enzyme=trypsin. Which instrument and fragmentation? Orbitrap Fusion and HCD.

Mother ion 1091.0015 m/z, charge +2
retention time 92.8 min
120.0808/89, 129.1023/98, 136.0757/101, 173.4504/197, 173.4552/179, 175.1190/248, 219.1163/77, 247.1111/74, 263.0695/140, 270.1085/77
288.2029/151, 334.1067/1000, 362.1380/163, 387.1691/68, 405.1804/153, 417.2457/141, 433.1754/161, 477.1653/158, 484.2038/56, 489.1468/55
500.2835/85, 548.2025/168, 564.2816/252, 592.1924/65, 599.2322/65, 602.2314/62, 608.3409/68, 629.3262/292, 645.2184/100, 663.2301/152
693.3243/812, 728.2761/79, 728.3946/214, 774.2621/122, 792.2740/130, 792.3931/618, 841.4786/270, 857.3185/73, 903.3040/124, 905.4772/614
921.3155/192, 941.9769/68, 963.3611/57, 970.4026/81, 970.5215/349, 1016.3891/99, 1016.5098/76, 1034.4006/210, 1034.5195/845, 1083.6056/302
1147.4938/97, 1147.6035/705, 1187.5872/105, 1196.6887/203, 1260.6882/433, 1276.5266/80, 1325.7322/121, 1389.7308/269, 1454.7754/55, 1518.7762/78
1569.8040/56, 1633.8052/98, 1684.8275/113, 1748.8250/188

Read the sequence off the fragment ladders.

At charge 2+, a precursor m/z of 1091.0015 gives a neutral mass of 2179.988 Da.

y series, reading in from the C-terminus, initial value water plus a proton (19.018):
y1 175.1190: +156.1012 = R
y2 288.2029: +113.0839 = L/I
y3 417.2457: +129.0428 = E
y4 564.2816: +147.0359 = M(+15.99)
y5 693.3243: +129.0427 = E
y6 792.3931: +99.0688 = V
y7 905.4772: +113.0841 = L/I
y8 1034.5195: +129.0423 = E
y9 1147.6035: +113.0840 = L/I
y10 1260.6882: +113.0847 = L/I
y11 1389.7308: +129.0426 = E
y12 1518.7762: +129.0454 = E
y13 1633.8052: +115.0290 = D
y14 1748.8250: +115.0198 = D
Intact peptide (MH+) less the final y ion: 432.17 = an unread stretch

b-ion ladder, read starting at the N-terminus, from a single proton (1.007):
b ion 334.1067: +333.0994 = a gap that may be M(+15.99) + W (this step gives no order)
b ion 433.1754: +99.0687 = V
b ion 548.2025: +115.0271 = D
b ion 663.2301: +115.0276 = D
b ion 792.2740: +129.0439 = E
b ion 921.3155: +129.0415 = E
b ion 1034.4006: +113.0851 = L/I
b ion 1147.4938: +113.0932 = L/I
b ion 1276.5266: +129.0328 = E

From these steps alone: <gap 333.0994>VDDEELLELVEM(ox)ELR. L = Leu or Ile.

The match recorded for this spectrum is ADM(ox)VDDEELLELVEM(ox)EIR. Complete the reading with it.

333.0994: ADM(ox), 333.099 by calculation
The peptide's calculated mass is 2179.986 Da.

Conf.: firm
Fragment annotation:
175.1190: y1
219.1163: internal M(ox)V-28
247.1111: internal M(ox)V
263.0695: internal DM(ox)
270.1085: b3-64
288.2029: y2
334.1067: b3
362.1380: internal DM(ox)V
405.1804: a4
417.2457: y3
433.1754: b4
477.1653: internal DM(ox)VD
484.2038: b5-64
489.1468: internal DDEE
500.2835: y4-64
548.2025: b5
564.2816: y4
599.2322: b6-64
629.3262: y5-64
645.2184: b6-18
663.2301: b6
693.3243: y5
728.2761: b7-64
728.3946: y6-64
774.2621: b7-18
792.2740: b7
792.3931: y6
841.4786: y7-64
857.3185: b8-64
903.3040: b8-18
905.4772: y7
921.3155: b8
970.4026: b9-64
970.5215: y8-64
1016.3891: b9-18
1016.5098: y8-18
1034.4006: b9
1034.5195: y8
1083.6056: y9-64
1147.4938: b10
1147.6035: y9
1196.6887: y10-64
1260.6882: y10
1276.5266: b11
1325.7322: y11-64
1389.7308: y11
1454.7754: y12-64
1518.7762: y12
1569.8040: y13-64
1633.8052: y13
1684.8275: y14-64
1748.8250: y14